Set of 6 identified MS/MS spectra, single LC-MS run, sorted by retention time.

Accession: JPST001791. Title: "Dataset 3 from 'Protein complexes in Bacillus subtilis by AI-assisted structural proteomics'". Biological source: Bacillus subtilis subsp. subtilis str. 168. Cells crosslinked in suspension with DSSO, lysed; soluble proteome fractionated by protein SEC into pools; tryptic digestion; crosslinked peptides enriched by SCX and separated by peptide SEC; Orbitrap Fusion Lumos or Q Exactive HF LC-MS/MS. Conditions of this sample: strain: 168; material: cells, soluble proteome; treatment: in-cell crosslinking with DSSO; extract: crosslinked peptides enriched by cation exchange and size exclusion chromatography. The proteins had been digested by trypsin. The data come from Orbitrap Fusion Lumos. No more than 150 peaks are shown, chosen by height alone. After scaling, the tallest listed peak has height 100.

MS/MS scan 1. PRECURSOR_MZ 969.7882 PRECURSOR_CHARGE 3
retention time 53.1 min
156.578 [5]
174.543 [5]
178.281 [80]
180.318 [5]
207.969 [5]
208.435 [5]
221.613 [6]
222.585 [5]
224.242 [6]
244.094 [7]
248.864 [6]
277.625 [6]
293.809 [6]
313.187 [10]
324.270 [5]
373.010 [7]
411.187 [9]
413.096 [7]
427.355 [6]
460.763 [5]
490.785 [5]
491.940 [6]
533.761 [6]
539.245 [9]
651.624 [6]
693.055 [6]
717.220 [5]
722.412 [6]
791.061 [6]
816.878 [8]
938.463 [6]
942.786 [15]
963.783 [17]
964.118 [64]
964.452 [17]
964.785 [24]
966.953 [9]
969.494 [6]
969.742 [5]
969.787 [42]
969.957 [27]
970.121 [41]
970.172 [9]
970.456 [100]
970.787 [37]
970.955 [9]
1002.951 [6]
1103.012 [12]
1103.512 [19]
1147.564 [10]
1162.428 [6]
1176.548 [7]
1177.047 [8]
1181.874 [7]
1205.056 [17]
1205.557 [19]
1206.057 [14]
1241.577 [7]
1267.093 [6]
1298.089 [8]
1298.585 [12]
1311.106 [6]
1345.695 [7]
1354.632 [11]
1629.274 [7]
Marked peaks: 244.09: int DAG; 313.19: b(3); 411.19: b(4)-17; 539.25: b(6)-17; 816.88: b(16)(2+); 963.78: parent-18(3+); 964.12: parent-17(3+); 964.45: parent-17(3+) iso1; 964.79: parent-17(3+) iso2; 969.79: parent(3+); 970.12: parent(3+) iso1; 970.46: parent(3+) iso2; 970.79: parent(3+) iso3; 1103.01: y(20)(2+); 1103.51: y(20)(2+) iso1; 1147.56: y(10); 1176.55: y(21)(2+); 1177.05: y(21)(2+) iso1; 1205.06: y(22)(2+); 1205.56: y(22)(2+) iso1; 1206.06: y(22)(2+) iso2; 1298.09: y(24)(2+); 1298.59: y(24)(2+) iso1; 1354.63: y(25)(2+)
Best match: QAIDAGFSSVM(+15.99)IDGSHQPIDENIAM(+15.99)TK
Probability correct: 0.90

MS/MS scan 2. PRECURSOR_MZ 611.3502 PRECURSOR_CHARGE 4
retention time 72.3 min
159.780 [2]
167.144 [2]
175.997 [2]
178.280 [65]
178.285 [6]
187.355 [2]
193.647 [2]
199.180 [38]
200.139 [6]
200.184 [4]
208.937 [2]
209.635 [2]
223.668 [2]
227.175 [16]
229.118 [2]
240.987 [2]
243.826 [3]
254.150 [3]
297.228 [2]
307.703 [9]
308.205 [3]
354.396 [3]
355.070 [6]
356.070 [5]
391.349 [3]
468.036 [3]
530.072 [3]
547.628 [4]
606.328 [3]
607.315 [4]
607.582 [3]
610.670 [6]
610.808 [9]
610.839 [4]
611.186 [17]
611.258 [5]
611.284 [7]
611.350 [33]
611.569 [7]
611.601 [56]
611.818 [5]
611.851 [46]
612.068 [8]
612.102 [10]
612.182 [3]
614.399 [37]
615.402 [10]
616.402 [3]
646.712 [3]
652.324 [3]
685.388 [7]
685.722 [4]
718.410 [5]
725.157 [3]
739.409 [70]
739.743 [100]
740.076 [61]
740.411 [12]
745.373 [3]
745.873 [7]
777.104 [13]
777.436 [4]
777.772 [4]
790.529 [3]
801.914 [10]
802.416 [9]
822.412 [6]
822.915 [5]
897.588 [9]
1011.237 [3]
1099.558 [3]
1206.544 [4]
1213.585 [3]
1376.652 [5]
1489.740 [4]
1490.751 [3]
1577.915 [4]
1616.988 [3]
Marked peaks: 199.18: a(2); 200.14: y(3)-17(2+); 200.18: a(2) iso1; 227.18: b(2); 229.12: int DL; 307.70: y(5)(2+); 308.21: y(5)(2+) iso1; 611.35: parent(4+); 611.60: parent(4+) iso1; 611.85: parent(4+) iso2; 612.10: parent(4+) iso3; 614.40: y(5); 615.40: y(5) iso1; 616.40: y(5) iso2; 646.71: y(17)(3+); 739.41: y(19)(3+); 739.74: y(19)(3+) iso1; 740.08: y(19)(3+) iso2; 740.41: y(19)(3+) iso3; 777.10: y(20)(3+); 777.44: y(20)(3+) iso1; 777.77: y(20)(3+) iso2; 801.91: b(14)(2+); 802.42: b(14)(2+) iso1; 897.59: y(8)
Best match: IIYDLRPM(+15.99)ALDDLGLIPTLRK
Probability correct: 0.90

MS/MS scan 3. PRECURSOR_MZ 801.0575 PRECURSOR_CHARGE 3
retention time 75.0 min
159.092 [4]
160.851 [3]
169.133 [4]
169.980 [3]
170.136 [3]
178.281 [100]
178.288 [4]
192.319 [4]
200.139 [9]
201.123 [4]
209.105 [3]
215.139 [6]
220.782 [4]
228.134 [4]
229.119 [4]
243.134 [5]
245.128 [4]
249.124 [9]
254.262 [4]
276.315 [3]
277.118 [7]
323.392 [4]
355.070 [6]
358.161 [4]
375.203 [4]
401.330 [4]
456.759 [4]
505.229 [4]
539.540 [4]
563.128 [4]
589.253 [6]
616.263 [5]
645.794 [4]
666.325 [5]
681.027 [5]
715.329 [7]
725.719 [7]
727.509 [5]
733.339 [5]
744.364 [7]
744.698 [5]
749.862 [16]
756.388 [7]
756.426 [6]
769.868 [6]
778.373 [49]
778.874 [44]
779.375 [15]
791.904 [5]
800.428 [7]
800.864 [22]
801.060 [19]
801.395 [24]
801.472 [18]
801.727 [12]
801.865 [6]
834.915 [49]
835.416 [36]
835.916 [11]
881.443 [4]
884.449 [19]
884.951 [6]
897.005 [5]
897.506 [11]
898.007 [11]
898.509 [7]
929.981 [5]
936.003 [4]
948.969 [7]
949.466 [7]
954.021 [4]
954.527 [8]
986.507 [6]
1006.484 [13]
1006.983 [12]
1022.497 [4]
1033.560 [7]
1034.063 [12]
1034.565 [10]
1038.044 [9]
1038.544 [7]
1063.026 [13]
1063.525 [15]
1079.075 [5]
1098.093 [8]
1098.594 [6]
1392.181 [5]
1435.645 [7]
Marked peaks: 249.12: a(2); 277.12: b(2); 358.16: int LDE; 505.23: b(4); 616.26: b(5)-18; 715.33: b(6)-18; 733.34: b(6); 749.86: y(12)(2+); 778.37: y(13)(2+); 778.87: y(13)(2+) iso1; 779.38: y(13)(2+) iso2; 801.06: parent(3+); 801.40: parent(3+) iso1; 801.73: parent(3+) iso2; 834.92: y(14)(2+); 835.42: y(14)(2+) iso1; 835.92: y(14)(2+) iso2; 884.45: y(15)(2+); 884.95: y(15)(2+) iso1; 948.97: y(16)(2+); 949.47: y(16)(2+) iso1; 1006.48: y(17)(2+); 1006.98: y(17)(2+) iso1; 1063.03: y(18)(2+); 1063.53: y(18)(2+) iso1
Best match: EFLDEVLGPNDDITRFEYTK
Probability correct: 0.90

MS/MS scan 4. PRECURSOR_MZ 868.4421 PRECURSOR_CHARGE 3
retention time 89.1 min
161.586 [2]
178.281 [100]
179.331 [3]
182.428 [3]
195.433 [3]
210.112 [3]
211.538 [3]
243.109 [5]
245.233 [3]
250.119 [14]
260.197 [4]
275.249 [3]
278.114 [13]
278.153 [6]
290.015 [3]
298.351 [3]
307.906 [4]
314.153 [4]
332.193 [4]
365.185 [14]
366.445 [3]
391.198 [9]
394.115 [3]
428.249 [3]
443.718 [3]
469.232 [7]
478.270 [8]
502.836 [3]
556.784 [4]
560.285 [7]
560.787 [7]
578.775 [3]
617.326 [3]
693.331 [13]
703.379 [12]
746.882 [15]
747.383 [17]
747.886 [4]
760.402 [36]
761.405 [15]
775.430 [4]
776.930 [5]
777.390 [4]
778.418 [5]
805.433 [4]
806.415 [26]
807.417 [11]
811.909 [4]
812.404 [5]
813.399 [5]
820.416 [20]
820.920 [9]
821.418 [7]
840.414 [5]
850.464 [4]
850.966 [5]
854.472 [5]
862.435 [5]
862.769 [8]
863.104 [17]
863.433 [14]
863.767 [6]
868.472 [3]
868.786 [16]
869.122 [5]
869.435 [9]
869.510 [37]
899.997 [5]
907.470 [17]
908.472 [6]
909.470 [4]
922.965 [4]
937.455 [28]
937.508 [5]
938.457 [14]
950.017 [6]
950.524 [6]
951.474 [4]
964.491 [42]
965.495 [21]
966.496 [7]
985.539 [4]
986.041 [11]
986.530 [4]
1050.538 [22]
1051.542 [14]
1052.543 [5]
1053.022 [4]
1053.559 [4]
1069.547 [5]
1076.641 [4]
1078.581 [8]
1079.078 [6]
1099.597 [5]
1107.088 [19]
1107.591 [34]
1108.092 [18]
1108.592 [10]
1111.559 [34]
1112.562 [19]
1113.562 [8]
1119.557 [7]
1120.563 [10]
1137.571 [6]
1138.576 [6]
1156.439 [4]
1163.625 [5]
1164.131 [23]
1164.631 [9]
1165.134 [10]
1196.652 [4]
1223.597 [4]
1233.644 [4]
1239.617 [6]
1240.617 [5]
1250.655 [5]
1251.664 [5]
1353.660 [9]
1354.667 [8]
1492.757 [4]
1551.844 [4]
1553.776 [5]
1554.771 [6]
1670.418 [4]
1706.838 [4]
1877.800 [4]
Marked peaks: 243.11: int NQ; 278.15: y(2); 365.19: y(3); 428.25: int ISLN; 469.23: b(8)(2+); 478.27: y(4); 560.29: b(10)-18(2+); 560.79: b(10)-18(2+) iso1; 693.33: b(6); 703.38: y(6); 746.88: b(13)(2+); 747.38: b(13)(2+) iso1; 747.89: b(13)(2+) iso2; 760.40: y(7); 761.41: y(7) iso1; 777.39: y(14)(2+); 778.42: a(7); 806.42: b(7); 807.42: b(7) iso1; 811.91: b(14)-17(2+); 812.40: b(14)-17(2+) iso1; 820.42: b(14)(2+); 820.92: b(14)(2+) iso1; 821.42: b(14)(2+) iso2; 840.41: b(15)-17(2+); 862.44: parent-18(3+); 862.77: parent-18(3+) iso1; 863.10: parent-18(3+) iso2; 863.43: parent-18(3+) iso3; 907.47: y(8); 908.47: y(8) iso1; 909.47: y(8) iso2; 937.46: b(8); 938.46: b(8) iso1; 964.49: y(9); 965.50: y(9) iso1; 966.50: y(9) iso2; 1050.54: b(9); 1051.54: b(9) iso1; 1052.54: b(9) iso2; 1111.56: y(10); 1112.56: y(10) iso1; 1113.56: y(10) iso2; 1119.56: b(10)-18; 1120.56: b(10)-18 iso1; 1137.57: b(10); 1138.58: b(10) iso1; 1239.62: y(11); 1240.62: y(11) iso1; 1250.66: b(11); 1251.66: b(11) iso1; 1353.66: y(12); 1354.67: y(12) iso1; 1492.76: b(13); 1553.78: y(14); 1554.77: y(14) iso1
Best match: HQGLEQIMISLNQFGFGPQLSMK
Probability correct: 0.99

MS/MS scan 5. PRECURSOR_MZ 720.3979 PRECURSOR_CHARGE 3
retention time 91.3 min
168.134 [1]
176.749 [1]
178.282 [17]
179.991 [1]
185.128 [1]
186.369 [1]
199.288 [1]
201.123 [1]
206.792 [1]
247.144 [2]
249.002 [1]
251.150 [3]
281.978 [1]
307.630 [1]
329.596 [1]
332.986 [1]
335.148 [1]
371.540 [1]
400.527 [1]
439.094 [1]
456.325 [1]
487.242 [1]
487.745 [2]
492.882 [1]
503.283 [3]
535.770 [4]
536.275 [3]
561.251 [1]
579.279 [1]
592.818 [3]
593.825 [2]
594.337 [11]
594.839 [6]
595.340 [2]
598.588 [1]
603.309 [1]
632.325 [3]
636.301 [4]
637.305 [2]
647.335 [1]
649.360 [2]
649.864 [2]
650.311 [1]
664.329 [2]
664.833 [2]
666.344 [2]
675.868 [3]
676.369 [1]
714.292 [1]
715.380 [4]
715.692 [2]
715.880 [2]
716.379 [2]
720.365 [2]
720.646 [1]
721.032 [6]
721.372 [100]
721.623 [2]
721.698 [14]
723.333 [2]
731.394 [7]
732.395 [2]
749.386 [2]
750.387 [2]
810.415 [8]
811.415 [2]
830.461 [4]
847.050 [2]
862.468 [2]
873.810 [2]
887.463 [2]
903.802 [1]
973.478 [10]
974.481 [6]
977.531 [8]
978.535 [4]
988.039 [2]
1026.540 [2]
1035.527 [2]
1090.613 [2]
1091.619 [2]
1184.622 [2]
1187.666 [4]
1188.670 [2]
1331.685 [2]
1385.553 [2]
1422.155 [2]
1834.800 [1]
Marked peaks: 579.28: y(5); 592.82: b(10)(2+); 636.30: y(6); 637.31: y(6) iso1; 649.36: b(11)(2+); 649.86: b(11)(2+) iso1; 749.39: y(7); 862.47: y(8); 1184.62: b(10)
Best match: NQFKLPDLDILILGSDMVK
Probability correct: 0.90

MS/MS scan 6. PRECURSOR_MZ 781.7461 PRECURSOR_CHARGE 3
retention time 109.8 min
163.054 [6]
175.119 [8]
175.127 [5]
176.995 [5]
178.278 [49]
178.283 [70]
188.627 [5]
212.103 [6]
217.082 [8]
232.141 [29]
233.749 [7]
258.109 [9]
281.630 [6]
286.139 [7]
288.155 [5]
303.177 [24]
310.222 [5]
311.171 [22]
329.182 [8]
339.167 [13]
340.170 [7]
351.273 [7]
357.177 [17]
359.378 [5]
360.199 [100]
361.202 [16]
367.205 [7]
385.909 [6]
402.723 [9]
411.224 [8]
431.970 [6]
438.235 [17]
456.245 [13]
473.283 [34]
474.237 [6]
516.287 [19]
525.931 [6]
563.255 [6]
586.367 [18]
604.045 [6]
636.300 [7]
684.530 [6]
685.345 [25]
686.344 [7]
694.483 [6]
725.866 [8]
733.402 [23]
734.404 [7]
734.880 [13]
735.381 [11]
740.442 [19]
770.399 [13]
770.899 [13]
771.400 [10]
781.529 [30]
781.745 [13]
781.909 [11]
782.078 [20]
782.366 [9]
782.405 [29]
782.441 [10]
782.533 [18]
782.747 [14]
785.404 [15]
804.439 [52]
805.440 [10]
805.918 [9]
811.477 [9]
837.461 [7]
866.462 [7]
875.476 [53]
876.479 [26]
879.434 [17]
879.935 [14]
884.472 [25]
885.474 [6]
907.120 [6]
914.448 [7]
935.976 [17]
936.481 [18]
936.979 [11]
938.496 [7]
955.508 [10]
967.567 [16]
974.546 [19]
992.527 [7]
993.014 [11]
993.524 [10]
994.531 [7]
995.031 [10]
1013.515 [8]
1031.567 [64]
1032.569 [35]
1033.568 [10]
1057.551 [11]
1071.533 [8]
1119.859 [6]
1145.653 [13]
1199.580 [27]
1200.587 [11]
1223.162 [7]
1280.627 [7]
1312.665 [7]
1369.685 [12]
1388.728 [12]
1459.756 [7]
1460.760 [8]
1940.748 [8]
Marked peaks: 175.12: y(1); 217.08: int SE; 232.14: y(2); 258.11: b(3); 286.14: int VAD; 303.18: y(3); 329.18: a(4); 339.17: b(4)-18; 357.18: b(4); 360.20: y(4); 361.20: y(4) iso1; 367.21: y(7)(2+); 402.72: y(8)(2+); 456.25: b(5); 473.28: y(5); 516.29: y(11)(2+); 586.37: y(6); 733.40: y(7); 734.40: y(7) iso1; 740.44: y(8)-64; 781.75: parent(3+); 782.08: parent(3+) iso1; 782.41: parent(3+) iso2; 782.75: parent(3+) iso3; 785.40: b(8); 804.44: y(8); 805.44: y(8) iso1; 811.48: y(9)-64; 866.46: b(9)-18; 875.48: y(9); 876.48: y(9) iso1; 884.47: b(9); 885.47: b(9) iso1; 935.98: y(19)-17(2+); 936.48: y(19)-17(2+) iso1; 936.98: y(19)-17(2+) iso2; 955.51: b(10); 967.57: y(11)-64; 974.55: y(10); 1031.57: y(11); 1032.57: y(11) iso1; 1033.57: y(11) iso2; 1199.58: b(12); 1200.59: b(12) iso1; 1312.67: b(13); 1369.69: b(14); 1388.73: y(14); 1459.76: y(15); 1460.76: y(15) iso1
Best match: EAGVVSEIVADEIGVAAM(+15.99)LLGAGR
Probability correct: 0.99